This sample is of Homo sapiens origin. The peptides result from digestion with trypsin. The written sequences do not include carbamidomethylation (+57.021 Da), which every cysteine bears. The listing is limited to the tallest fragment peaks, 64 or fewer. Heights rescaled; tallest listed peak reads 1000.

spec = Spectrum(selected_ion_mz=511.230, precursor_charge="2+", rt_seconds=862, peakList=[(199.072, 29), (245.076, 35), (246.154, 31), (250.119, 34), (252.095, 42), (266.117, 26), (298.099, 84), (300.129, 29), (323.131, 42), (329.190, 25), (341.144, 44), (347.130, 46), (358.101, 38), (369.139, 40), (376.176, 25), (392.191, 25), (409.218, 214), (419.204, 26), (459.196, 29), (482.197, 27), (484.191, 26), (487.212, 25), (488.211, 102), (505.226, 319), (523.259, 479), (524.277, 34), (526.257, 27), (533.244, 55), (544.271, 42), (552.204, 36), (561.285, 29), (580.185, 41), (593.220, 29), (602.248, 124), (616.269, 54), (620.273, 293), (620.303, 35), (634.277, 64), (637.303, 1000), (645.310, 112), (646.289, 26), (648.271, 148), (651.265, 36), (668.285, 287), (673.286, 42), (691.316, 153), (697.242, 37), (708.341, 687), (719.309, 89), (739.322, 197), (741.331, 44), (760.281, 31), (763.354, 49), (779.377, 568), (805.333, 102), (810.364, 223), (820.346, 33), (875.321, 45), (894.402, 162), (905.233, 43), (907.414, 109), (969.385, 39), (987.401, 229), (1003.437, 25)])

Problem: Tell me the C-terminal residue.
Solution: That is lysine (K).

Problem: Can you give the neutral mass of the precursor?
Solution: The value is 1020.445 Da, the product of (m/z − 1.00728) and 2.

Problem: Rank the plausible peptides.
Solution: NPAAYENDK [very strong]

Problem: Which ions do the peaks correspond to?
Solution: 376.176 -> y3, 505.226 -> y4, 668.285 -> y5, 739.322 -> y6, 810.364 -> y7, 907.414 -> y8, 646.289 -> b6, 487.212 -> y4-H2O, 651.265 -> y5-NH3, 266.117 -> b3-NH3